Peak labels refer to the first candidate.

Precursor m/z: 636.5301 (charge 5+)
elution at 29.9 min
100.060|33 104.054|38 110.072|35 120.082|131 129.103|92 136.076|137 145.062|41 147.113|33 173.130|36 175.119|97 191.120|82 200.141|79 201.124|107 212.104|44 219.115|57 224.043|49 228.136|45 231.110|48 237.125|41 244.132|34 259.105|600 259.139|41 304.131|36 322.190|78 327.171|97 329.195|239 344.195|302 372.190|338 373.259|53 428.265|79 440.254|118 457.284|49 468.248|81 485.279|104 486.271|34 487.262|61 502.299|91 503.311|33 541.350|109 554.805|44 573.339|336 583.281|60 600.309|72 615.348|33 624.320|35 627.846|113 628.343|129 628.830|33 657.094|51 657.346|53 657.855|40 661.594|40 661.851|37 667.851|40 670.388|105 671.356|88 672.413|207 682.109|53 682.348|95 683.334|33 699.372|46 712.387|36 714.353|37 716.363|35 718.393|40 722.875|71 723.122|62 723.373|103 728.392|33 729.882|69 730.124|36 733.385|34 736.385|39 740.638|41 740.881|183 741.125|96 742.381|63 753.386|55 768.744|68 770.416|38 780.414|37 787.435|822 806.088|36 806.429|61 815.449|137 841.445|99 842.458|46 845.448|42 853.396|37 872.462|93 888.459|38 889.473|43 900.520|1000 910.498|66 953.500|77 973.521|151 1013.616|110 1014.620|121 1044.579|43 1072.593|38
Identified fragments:
- 147.113: y1
- 628.830: y9(2+)
- 657.346: y10(2+)
- 736.385: y12(2+)
- 841.445: y14(2+)
- 768.744: y20(3+)
- 129.103: y1-H2O
- 845.448: b16-H2O(2+)
- 237.125: a2
- 104.054: immonium M
- 110.072: immonium H
- 120.082: immonium F
- 136.076: immonium Y
Proposed peptides:
#1 YTSALPNQGDLSLHPIGTGPFM[+15.9949]FKEWKK (confidence 0.60)
#2 anything else (confidence 0.40)
Precursor neutral mass: 3177.614 Da
Likely interfering peptide: SGNILDVAEVVR, 2+, precursor 636.36. Ions: b2 145.062, y1 175.119, b3 259.105, b4 372.190, y3 373.259, y4 502.299, y5 573.339, y6 672.413, b7 699.372, y7 787.435, y8 900.520

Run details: Species of origin: Acididesulfobacillus acetoxydans. Sample details: strain: DSM 29876; material: cells; medium: anoxic basal medium with glycerol and yeast extract; time: mid-exponential phase; treatment: nitrate as electron acceptor (20 mM nitrate). Enzyme: trypsin. Tandem mass spectra were obtained on Orbitrap Exploris 480 by means of HCD fragmentation.